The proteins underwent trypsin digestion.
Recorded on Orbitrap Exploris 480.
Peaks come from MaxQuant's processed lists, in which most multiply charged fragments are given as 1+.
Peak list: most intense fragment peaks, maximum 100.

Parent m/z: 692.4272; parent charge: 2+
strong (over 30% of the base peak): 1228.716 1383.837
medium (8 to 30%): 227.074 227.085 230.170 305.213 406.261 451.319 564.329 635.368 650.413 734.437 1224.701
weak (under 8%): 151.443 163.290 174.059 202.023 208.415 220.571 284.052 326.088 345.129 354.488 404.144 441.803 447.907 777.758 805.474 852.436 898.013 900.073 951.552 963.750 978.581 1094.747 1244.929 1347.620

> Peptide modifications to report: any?
Yes (a TMTpro tag on the N-terminus and a TMTpro tag on K8).

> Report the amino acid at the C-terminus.
K, that is, lysine.

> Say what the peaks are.
y1 +K(+304.21) at 451.319 | y3 +AQ at 650.413 | y7 at 978.581 | b1 +(+304.21)-T at 406.261 | b3 +GT at 564.329 | b4 +A at 635.368 | b5 +V at 734.437 | b6 +A at 805.474 | p at 1383.837 | cleaved tag at 305.213

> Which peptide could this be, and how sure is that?
(+304.21)-TGTAVAQK(+304.21)
Estimated confidence: 0.98

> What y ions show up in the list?
y1, y3 and y7.

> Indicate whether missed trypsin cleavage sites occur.
Count: 0.

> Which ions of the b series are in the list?
b1, b3, b4, b5 and b6.